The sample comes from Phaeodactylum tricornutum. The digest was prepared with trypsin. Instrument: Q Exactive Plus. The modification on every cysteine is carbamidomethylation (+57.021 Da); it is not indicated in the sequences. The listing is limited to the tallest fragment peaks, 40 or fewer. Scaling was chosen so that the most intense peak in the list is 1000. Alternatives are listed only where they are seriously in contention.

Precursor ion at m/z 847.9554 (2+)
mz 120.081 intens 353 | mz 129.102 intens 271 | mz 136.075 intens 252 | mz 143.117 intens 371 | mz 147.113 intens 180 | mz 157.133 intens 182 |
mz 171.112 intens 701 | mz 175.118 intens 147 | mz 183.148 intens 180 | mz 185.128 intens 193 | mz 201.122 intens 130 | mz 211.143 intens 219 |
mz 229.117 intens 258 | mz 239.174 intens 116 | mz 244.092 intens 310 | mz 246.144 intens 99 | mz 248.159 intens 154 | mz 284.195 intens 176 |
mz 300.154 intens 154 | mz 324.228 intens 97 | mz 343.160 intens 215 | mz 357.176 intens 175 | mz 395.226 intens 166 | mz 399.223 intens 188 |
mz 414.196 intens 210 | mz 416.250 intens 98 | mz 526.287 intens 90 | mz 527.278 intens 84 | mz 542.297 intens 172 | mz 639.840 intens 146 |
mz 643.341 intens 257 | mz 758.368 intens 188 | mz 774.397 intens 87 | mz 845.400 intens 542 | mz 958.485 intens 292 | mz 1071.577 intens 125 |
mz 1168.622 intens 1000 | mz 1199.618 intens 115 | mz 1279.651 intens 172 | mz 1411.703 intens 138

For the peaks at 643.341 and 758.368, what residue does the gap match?
With a residue mass of 115.027, aspartate (D) matches the gap of 115.027.

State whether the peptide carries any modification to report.
No modifications to list.

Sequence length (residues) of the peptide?
Its length is 15 residues.

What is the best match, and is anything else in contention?
VAIDQPLISDTFFTK
Probability correct: 99%
Could also be: none

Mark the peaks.
1168.622 -> y10, 171.112 -> b2, 845.400 -> y7, 143.117 -> a2, 120.081 -> immonium F, 244.092 -> int(DQ), 958.485 -> y8, 129.102 -> y1-H2O, 229.117 -> int(ID), 643.341 -> y5, 211.143 -> int(PL), 414.196 -> y7-H2O²⁺, 185.128 -> int(AI), 758.368 -> y6, 399.223 -> b4, 157.133 -> int(AI-CO), 183.148 -> int(PL-CO), 147.113 -> y1, 284.195 -> b3, 357.176 -> int(IDQ), 542.297 -> y4, 1279.651 -> y11-NH3, 395.226 -> y3, 300.154 -> int(AID), 248.159 -> y2, 639.840 -> y11-H2O²⁺, 1411.703 -> y12, 201.122 -> int(IS), 1071.577 -> y9, 324.228 -> int(PLI), 526.287 -> int(PLISD), 527.278 -> b5

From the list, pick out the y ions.
y1, y2, y3, y4, y5, y6, y7, y8, y9, y10 and y12.

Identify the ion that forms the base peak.
What appears at m/z 1168.622 is y10, namely the last 10 residues (PLISDTFFTK), charge 1+.

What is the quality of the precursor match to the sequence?
A theoretical m/z of 847.9536 puts the error at +2.1 ppm.

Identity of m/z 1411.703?
m/z 1411.703 is due to y12, that is, the last 12 residues (DQPLISDTFFTK), charge 1+.